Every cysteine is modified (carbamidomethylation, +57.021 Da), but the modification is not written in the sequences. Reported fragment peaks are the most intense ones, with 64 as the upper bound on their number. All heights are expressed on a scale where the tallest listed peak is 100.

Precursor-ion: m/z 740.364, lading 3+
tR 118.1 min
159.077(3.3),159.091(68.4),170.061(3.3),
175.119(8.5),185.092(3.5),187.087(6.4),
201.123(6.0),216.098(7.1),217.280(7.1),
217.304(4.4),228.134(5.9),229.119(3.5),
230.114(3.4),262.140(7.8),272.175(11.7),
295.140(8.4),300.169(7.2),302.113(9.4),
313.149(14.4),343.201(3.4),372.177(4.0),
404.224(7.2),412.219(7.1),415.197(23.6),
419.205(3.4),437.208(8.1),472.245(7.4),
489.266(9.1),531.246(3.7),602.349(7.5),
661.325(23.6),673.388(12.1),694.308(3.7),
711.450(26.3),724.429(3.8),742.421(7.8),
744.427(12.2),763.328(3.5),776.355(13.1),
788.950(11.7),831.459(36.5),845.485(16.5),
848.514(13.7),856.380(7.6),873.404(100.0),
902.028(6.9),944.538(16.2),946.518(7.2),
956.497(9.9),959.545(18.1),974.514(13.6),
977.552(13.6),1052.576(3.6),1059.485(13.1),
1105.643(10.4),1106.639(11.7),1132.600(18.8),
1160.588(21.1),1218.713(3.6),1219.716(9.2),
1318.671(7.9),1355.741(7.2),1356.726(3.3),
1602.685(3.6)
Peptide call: DFRPLLMTWWPDQETQR
P(correct): 99%
Runners-up: none found
Modifications: none
Share of listed intensity explained: 43%
Backbone bonds with an ion: 9 of 16
From protein: Glucosyltransferase-SI (gtfC, P13470)
Taxon: Streptococcus mutans
Neutral mass: 2218.070 Da
Identified fragments:
159.077(3.3) ?,159.091(68.4) immonium W,170.061(3.3) ?,
175.119(8.5) y1+,185.092(3.5) ?,187.087(6.4) ?,
201.123(6.0) ?,216.098(7.1) ?,217.280(7.1) ?,
217.304(4.4) ?,228.134(5.9) ?,229.119(3.5) ?,
230.114(3.4) ?,262.140(7.8) ?,272.175(11.7) ?,
295.140(8.4) ?,300.169(7.2) ?,302.113(9.4) ?,
313.149(14.4) ?,343.201(3.4) ?,372.177(4.0) ?,
404.224(7.2) y3+,412.219(7.1) ?,415.197(23.6) ?,
419.205(3.4) b3+,437.208(8.1) y7++,472.245(7.4) ?,
489.266(9.1) ?,531.246(3.7) ?,602.349(7.5) ?,
661.325(23.6) y5+,673.388(12.1) ?,694.308(3.7) ?,
711.450(26.3) ?,724.429(3.8) ?,742.421(7.8) b6+,
744.427(12.2) ?,763.328(3.5) ?,776.355(13.1) y6+,
788.950(11.7) ?,831.459(36.5) ?,845.485(16.5) ?,
848.514(13.7) ?,856.380(7.6) y7-NH3+,873.404(100.0) y7+,
902.028(6.9) ?,944.538(16.2) ?,946.518(7.2) a8+,
956.497(9.9) b8-H2O+,959.545(18.1) ?,974.514(13.6) b8+,
977.552(13.6) ?,1052.576(3.6) ?,1059.485(13.1) y8+,
1105.643(10.4) ?,1106.639(11.7) ?,1132.600(18.8) a9+,
1160.588(21.1) b9+,1218.713(3.6) ?,1219.716(9.2) ?,
1318.671(7.9) ?,1355.741(7.2) ?,1356.726(3.3) ?,
1602.685(3.6) ?
Looks chimeric with: IWDILEEVIKEHPVLLNR (3+, m/z 739.42): b2+ 300.169, b3+ 415.197, y6+ 711.450, y7+ 848.514, y8+ 977.552, y9+ 1105.643

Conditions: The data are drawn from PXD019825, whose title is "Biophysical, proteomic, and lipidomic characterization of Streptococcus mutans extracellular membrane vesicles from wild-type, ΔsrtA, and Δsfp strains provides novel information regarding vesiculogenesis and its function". organism=Streptococcus mutans serotype C. The sample: material: cytoplasmic membrane; medium: Terleckyj defined medium; genotype: srtA deletion. The protein sample was treated with trypsin for digestion. MS used: Q Exactive HF.